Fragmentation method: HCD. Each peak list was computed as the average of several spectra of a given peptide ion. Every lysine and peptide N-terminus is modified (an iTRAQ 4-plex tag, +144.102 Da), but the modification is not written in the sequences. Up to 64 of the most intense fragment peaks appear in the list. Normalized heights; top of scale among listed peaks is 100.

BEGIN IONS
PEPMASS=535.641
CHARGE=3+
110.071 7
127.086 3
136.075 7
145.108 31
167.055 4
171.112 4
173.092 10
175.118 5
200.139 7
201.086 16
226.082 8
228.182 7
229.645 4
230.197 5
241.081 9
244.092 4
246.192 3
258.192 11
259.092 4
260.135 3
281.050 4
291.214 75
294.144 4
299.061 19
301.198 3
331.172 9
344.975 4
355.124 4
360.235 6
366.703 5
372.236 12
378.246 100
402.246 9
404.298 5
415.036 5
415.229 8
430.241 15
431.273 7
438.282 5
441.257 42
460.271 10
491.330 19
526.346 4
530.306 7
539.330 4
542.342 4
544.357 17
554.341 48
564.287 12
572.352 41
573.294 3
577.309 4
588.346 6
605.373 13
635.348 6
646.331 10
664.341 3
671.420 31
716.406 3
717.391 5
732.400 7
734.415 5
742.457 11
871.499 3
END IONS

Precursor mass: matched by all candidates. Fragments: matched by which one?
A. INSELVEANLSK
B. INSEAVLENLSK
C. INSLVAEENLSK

C = INSLVAEENLSK.

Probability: 0.99
Identified fragments: whole tag 145.108 | VA internal 171.112 | AE-CO internal 173.092 | AE internal 201.086 | EN-H2O internal 226.082 | a1 230.197 | EE-H2O internal 241.081 | EN internal 244.092 | b1 258.192 | EE internal 259.092 | y1 291.214 | y2-H2O 360.235 | b2 372.236 | y2 378.246 | a3 431.273 | b3-H2O 441.257 | y3 491.330 | a4 544.357 | b4-H2O 554.341 | b4 572.352 | y4-NH3 588.346 | y4 605.373 | b5 671.420 | y5-H2O 716.406 | y5-NH3 717.391 | y5 734.415 | b6 742.457 | b7 871.499